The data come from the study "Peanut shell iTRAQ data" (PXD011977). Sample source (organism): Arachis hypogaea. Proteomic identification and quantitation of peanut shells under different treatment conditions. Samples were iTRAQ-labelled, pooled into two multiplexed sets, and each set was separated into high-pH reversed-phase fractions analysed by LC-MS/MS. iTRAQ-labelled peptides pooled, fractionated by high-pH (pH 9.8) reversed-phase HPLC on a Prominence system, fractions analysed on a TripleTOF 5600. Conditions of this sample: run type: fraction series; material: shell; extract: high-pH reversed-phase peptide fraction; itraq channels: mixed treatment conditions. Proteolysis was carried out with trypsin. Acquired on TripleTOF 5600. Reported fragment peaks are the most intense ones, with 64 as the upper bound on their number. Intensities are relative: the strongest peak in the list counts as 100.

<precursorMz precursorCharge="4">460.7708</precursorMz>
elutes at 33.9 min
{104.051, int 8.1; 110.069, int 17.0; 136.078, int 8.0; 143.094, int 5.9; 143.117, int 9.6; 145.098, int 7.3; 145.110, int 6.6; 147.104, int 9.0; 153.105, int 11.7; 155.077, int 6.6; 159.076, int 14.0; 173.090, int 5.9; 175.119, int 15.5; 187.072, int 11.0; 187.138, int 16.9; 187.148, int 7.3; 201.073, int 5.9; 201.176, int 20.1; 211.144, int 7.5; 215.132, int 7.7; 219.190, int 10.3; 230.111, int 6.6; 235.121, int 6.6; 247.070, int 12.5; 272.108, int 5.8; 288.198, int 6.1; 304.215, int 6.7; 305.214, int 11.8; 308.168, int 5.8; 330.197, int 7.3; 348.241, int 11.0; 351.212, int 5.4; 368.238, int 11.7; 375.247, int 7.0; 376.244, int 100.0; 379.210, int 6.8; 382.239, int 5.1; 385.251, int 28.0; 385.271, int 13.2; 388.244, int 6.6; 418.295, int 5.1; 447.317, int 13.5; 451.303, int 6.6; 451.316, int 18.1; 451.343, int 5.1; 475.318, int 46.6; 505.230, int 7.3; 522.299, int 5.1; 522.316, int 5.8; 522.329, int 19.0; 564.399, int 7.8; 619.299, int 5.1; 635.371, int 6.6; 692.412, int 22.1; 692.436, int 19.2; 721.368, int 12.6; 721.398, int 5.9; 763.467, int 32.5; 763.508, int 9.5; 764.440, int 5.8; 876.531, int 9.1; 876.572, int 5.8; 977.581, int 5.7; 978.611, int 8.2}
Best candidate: (+304.21)-AVMDAATIAGLHPLR (confidence 99%)
Modified residues: an iTRAQ 8-plex tag on the N-terminus
Calculated mass: 1839.0343 Da
Mass error: +10.7 ppm
Explained intensity: 48%
Cleavages seen: 11 of 14
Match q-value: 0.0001
Protein match: Uncharacterized protein (Ahy_A07g037359, A0A445CIH8)
Species: Arachis hypogaea
Precursor neutral mass: 1839.054 Da
Identified fragments: 376.24 b1, 475.32 b2, 763.47 y7, 385.25 y3, 692.41 y6, 110.07 immonium H, 175.12 y1, 159.08 internal DA-28, 447.32 a2, 187.07 internal DA, 876.53 y8, 104.05 immonium M, 211.14 internal PL, 288.20 y2, 173.09 internal AT, 721.40 b4, 308.17 internal GLH, 522.32 y4, 977.58 y9, 382.24 y7(2+)